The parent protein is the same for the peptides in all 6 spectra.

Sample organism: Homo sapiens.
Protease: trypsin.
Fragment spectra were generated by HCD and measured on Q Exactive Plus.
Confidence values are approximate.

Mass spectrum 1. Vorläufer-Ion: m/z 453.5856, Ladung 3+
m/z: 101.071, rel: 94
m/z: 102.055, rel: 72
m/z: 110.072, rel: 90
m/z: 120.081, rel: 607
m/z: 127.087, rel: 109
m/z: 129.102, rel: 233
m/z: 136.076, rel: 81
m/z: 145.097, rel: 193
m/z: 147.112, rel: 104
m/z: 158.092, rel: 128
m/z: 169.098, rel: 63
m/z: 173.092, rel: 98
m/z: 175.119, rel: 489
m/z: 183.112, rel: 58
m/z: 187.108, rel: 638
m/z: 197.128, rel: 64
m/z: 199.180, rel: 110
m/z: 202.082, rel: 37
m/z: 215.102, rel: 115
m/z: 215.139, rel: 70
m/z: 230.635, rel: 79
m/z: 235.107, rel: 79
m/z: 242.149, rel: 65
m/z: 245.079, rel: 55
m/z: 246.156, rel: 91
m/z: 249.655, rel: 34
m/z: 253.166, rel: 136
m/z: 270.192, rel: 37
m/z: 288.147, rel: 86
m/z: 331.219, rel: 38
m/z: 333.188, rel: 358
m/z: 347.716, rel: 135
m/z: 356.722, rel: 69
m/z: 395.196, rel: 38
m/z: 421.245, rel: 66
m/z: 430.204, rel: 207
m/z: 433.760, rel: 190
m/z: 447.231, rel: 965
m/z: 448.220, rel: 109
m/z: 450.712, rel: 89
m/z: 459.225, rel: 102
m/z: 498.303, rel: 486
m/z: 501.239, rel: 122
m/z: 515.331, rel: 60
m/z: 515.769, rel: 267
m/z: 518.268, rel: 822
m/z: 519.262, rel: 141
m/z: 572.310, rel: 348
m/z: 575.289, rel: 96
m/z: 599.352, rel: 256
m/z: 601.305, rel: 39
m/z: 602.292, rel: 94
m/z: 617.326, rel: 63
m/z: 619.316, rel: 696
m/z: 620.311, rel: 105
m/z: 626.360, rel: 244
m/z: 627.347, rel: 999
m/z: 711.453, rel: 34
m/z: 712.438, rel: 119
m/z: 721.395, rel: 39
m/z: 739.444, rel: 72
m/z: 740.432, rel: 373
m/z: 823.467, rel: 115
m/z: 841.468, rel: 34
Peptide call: LRLDQ(+0.98)LTANSAR, very high
Annotation: {"y1 +R": 175.119, "y2 +A": 246.156, "y3 +S": 333.188, "y4 +N": 447.231, "y5 +A": 518.268, "y6 +T": 619.316, "b2 +LR": 270.192, "b4 +LD": 498.303, "b4²⁺": 249.655, "b5 +Q(+0.98)": 627.347, "b6 +L": 740.432, "b7²⁺ +T": 421.245, "y1-NH3": 158.092, "y4-NH3": 430.204, "y5-NH3": 501.239, "y6-H2O": 601.305, "y6-NH3": 602.292, "b2-NH3": 253.166, "b2-NH3²⁺": 127.087, "b7-H2O": 823.467, "a5": 599.352, "a6": 712.438, "int. TA-CO": 145.097, "int. TA": 173.092, "int. LT-H2O": 197.128, "int. NS": 202.082, "int. LT": 215.139, "int. DQ(+0.98)": 245.079}

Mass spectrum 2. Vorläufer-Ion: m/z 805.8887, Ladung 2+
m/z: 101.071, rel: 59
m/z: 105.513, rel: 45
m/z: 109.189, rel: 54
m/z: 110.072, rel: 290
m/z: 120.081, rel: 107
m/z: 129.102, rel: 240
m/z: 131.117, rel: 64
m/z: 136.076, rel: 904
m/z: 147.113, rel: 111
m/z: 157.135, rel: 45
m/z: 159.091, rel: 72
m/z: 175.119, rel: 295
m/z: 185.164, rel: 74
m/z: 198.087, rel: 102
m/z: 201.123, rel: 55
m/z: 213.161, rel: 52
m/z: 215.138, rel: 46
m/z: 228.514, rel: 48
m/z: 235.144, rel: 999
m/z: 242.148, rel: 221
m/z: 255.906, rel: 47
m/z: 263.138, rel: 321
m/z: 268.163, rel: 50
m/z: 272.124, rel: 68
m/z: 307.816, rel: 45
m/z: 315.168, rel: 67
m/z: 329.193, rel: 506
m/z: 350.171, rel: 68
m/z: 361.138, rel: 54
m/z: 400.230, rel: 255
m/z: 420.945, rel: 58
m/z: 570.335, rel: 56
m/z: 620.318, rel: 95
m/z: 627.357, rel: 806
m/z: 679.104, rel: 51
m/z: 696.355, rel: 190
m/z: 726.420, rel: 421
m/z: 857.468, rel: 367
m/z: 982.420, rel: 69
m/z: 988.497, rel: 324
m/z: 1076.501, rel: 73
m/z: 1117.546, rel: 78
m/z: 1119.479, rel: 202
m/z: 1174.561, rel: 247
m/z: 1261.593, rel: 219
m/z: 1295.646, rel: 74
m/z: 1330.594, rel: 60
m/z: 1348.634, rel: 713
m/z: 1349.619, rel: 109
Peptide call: YVSSGEMMVGGLAPGR, very high
Annotation: {"y1 +R": 175.119, "y3 +PG": 329.193, "y4 +A": 400.230, "y6 +GL": 570.335, "y7 +G": 627.357, "y8 +V": 726.420, "y9 +M": 857.468, "y10 +M": 988.497, "y11 +E": 1117.546, "y12 +G": 1174.561, "y13 +S": 1261.593, "y14 +S": 1348.634, "b2 +YV": 263.138, "b3 +S": 350.171, "a2": 235.144, "int. GLA": 242.148, "int. SSGE": 361.138, "Imm-Y": 136.076}

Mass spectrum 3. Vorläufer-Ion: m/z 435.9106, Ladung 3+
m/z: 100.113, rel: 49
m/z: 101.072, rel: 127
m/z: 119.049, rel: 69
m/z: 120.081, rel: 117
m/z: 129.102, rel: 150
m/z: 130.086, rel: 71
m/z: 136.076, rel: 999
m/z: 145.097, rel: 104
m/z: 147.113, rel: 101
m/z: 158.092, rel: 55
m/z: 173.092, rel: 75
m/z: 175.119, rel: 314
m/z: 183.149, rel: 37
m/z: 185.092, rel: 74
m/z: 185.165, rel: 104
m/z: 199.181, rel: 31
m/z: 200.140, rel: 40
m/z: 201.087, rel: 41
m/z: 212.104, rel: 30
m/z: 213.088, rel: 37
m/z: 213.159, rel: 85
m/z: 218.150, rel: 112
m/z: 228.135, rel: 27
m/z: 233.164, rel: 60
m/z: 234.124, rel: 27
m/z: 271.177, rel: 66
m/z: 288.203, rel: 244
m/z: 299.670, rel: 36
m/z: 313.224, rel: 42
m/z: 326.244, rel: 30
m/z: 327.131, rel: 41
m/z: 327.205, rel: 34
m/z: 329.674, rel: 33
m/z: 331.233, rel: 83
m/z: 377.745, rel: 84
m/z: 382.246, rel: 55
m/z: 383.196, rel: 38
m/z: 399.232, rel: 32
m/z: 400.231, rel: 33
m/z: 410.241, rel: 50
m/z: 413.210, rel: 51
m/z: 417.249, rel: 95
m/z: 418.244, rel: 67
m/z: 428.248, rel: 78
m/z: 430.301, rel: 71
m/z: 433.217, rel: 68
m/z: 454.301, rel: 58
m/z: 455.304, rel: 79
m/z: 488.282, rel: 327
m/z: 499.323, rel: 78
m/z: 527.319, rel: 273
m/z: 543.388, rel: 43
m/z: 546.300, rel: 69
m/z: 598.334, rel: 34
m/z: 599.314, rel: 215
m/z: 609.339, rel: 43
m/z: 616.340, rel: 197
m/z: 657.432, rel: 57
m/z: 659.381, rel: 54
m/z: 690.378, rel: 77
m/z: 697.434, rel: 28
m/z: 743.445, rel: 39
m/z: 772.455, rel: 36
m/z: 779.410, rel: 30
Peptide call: KLADVYQAELR, very high
Annotation: {"y1 +R": 175.119, "y2 +L": 288.203, "y3 +E": 417.249, "y4 +A": 488.282, "y5 +Q": 616.340, "y6 +Y": 779.410, "b3 +KLA": 313.224, "b4 +D": 428.248, "b5 +V": 527.319, "b6 +Y": 690.378, "y1-NH3": 158.092, "y2-NH3": 271.177, "y3-H2O": 399.232, "y5-H2O": 598.334, "y5-NH3": 599.314, "y5-H2O²⁺": 299.670, "b4-H2O": 410.241, "a5": 499.323, "int. AE-CO": 173.092, "int. AE": 201.087, "Imm-Q": 101.072, "Imm-Y": 136.076}

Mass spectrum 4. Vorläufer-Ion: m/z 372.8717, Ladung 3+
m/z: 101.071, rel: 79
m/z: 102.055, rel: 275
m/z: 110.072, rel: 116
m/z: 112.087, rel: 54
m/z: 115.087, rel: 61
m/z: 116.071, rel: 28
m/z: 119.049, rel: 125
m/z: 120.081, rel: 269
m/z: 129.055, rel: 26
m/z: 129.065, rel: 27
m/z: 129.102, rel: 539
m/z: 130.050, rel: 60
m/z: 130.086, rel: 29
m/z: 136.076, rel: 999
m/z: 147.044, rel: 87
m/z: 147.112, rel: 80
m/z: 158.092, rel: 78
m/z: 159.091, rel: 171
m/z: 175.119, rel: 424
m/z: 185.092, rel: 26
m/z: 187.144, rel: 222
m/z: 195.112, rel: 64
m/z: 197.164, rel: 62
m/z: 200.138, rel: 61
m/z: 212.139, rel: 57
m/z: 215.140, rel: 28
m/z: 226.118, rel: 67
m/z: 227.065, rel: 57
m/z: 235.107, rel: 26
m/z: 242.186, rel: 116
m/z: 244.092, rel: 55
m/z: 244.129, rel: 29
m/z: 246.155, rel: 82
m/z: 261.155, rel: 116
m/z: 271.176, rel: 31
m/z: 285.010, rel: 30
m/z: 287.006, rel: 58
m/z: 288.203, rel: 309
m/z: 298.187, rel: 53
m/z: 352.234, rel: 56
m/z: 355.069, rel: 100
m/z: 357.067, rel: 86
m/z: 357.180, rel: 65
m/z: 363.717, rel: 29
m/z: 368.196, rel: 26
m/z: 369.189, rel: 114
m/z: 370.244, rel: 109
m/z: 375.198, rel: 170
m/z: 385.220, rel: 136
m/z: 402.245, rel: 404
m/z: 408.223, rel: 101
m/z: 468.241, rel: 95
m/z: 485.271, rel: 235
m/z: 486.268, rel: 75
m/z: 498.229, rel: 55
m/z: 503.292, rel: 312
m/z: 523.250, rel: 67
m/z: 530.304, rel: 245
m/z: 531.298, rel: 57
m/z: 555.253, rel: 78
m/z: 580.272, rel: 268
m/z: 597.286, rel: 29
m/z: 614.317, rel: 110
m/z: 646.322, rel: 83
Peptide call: KLQDETNLR, very high
Annotation: {"y1 +R": 175.119, "y2 +L": 288.203, "y3 +N": 402.245, "y4 +T": 503.292, "b2 +KL": 242.186, "b3 +Q": 370.244, "b4 +D": 485.271, "b5 +E": 614.317, "y1-NH3": 158.092, "y2-NH3": 271.176, "y3-NH3": 385.220, "y4-NH3": 486.268, "b3-H2O": 352.234, "b4-NH3": 468.241, "b5-NH3": 597.286, "int. LQD": 357.180, "Imm-Q": 101.071, "Imm-E": 102.055, "Imm-R-NH3": 112.087}

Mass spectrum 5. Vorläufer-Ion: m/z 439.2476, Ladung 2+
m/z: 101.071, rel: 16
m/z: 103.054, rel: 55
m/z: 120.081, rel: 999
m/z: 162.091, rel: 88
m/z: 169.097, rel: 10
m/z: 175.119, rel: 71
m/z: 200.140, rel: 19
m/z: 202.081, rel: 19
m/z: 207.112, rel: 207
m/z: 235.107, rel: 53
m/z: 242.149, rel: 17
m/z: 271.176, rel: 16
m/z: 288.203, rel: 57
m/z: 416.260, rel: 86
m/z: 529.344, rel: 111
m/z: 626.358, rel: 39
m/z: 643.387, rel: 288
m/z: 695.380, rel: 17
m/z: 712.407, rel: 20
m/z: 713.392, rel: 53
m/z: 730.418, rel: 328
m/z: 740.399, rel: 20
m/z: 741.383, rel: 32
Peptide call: FSNLQIR, very high
Annotation: {"y1 +R": 175.119, "y2 +I": 288.203, "y3 +Q": 416.260, "y4 +L": 529.344, "y5 +N": 643.387, "y6 +S": 730.418, "b2 +FS": 235.107, "y2-NH3": 271.176, "y5-NH3": 626.358, "y6-H2O": 712.407, "y6-NH3": 713.392, "a2": 207.112, "int. SN": 202.081, "int. LQ": 242.149, "Imm-Q": 101.071, "Imm-F": 120.081}

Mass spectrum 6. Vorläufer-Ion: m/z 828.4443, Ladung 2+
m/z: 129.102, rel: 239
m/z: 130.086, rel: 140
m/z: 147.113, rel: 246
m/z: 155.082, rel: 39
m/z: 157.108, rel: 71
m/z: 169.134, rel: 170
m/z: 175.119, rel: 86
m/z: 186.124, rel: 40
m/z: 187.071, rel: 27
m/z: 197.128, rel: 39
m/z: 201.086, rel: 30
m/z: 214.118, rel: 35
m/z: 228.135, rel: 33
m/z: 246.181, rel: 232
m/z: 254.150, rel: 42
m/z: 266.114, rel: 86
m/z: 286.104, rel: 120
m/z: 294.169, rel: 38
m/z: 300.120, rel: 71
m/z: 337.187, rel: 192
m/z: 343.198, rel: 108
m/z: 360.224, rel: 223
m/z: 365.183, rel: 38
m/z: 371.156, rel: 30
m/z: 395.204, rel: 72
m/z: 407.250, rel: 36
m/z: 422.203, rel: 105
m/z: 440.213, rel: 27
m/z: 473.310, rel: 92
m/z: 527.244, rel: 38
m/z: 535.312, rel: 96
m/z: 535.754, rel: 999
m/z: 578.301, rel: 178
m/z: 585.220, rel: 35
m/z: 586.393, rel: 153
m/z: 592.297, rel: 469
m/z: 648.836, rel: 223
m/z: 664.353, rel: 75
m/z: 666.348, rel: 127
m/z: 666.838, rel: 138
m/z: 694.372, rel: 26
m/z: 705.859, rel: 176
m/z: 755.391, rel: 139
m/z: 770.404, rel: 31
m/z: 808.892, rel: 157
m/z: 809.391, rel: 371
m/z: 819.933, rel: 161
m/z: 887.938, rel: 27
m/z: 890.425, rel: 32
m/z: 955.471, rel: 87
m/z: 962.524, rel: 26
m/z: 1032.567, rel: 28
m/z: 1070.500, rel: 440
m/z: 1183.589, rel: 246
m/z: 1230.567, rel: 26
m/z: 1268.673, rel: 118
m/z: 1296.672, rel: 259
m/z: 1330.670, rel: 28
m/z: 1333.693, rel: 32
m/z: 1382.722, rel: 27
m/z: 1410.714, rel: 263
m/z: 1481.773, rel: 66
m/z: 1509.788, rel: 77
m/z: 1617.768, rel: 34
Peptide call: RHLQEYQDLLNVK, very high
Annotation: {"y1 +K": 147.113, "y2 +V": 246.181, "y3 +N": 360.224, "y4 +L": 473.310, "y5 +L": 586.393, "b2 +RH": 294.169, "b3 +L": 407.250, "b4 +Q": 535.312, "b5 +E": 664.353, "b7 +YQ": 955.471, "b8 +D": 1070.500, "b8²⁺": 535.754, "b9 +L": 1183.589, "b9²⁺": 592.297, "b10 +L": 1296.672, "b10²⁺": 648.836, "b11 +N": 1410.714, "b11²⁺": 705.859, "b12 +V": 1509.788, "b12²⁺": 755.391, "y1-H2O": 129.102, "y1-NH3": 130.086, "y3-NH3": 343.198, "y12-H2O": 1481.773, "b8-NH3²⁺": 527.244, "a10": 1268.673, "a11": 1382.722, "parent-NH3²⁺": 819.933, "int. NV-CO": 186.124, "int. NV": 214.118, "int. LN": 228.135}

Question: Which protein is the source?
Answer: Glial fibrillary acidic protein (GFAP, P14136).

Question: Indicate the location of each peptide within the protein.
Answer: YVSSGEMMVGGLAPGR (14-29), KLADVYQAELR (111-121), LRLDQLTANSAR (125-136), KLQDETNLR (154-162), RHLQEYQDLLNVK (344-356), FSNLQIR (384-390).

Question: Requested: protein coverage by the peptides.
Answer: 16%, that is 68 of 432 residues.